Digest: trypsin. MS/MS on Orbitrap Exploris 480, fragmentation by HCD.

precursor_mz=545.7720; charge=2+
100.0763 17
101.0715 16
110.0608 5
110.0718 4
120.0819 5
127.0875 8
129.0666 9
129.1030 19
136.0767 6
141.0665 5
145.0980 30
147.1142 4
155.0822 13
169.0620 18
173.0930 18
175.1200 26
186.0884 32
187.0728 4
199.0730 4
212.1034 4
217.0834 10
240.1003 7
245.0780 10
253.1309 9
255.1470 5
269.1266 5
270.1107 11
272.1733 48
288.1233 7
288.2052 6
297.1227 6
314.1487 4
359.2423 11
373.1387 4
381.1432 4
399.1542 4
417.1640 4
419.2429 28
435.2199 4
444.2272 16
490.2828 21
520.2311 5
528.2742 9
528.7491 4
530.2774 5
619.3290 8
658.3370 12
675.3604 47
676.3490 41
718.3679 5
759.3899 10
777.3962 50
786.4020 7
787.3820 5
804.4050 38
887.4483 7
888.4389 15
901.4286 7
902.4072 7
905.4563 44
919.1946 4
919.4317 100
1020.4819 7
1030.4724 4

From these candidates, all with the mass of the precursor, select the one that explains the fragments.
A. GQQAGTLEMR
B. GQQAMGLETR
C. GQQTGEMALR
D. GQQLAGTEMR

(C)
Count of matched b and y ions: 5 for A, 5 for B, 10 for C and 5 for D.

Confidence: 0.99
Explained peaks: imm. Q at 101.0715, b2-NH3 at 169.0620, y1 at 175.1200, b2 at 186.0884, int(TGE-H2O) at 270.1107, int(TGE) at 288.1233, y2 at 288.2052, b3-NH3 at 297.1227, b3 at 314.1487, y3 at 359.2423, y8-H2O^2 at 444.2272, y4 at 490.2828, y5 at 619.3290, y6-H2O at 658.3370, y6 at 676.3490, y7-H2O at 759.3899, y7 at 777.3962, y8-H2O at 887.4483, y8 at 905.4563